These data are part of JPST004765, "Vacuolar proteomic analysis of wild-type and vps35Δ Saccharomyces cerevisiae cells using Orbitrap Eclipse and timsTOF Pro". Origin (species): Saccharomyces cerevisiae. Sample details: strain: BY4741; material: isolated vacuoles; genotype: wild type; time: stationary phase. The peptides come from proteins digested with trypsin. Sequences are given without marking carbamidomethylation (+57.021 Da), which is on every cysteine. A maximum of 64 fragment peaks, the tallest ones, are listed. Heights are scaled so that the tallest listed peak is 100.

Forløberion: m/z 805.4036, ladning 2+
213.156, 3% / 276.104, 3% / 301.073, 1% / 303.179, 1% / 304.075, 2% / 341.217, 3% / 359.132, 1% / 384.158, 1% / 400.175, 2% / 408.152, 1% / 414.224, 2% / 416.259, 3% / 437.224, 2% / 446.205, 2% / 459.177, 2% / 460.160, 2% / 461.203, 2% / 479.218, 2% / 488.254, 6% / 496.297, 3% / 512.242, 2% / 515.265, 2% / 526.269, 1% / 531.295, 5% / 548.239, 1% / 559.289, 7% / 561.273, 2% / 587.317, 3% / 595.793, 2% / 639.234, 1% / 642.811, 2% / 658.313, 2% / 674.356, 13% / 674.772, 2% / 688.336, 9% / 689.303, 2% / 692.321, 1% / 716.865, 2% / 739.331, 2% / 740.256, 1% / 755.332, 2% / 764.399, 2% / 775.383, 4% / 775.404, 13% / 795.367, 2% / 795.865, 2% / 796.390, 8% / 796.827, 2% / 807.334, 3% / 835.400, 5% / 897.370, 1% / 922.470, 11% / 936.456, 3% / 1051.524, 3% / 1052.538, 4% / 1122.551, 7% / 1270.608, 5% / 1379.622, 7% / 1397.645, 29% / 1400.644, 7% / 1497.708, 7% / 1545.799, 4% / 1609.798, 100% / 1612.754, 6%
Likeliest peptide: IVQM(+15.99)AEFTSGNLQR (confidence 99%)
Modifications: oxidation on M4
Calculated monoisotopic mass: 1608.7930 Da
Share of listed intensity explained: 71%
Protein match: Serine/threonine-protein kinase TOR1 (TOR1, P35169)
Observed mass: 1608.793 Da
Peak annotations: 303.18 = y2, 416.26 = y3, 587.32 = y5, 674.36 = y6, 775.40 = y7, 922.47 = y8, 1051.52 = y9, 526.27 = y9²⁺, 1122.55 = y10, 1397.65 = y12, 213.16 = b2, 341.22 = b3, 488.25 = b4, 559.29 = b5, 688.34 = b6, 835.40 = b7, 936.46 = b8, 1379.62 = y12-H2O, 531.30 = a5, 796.39 = p-H2O²⁺, 1609.80 = p, 446.21 = int. VQM(+15.99)A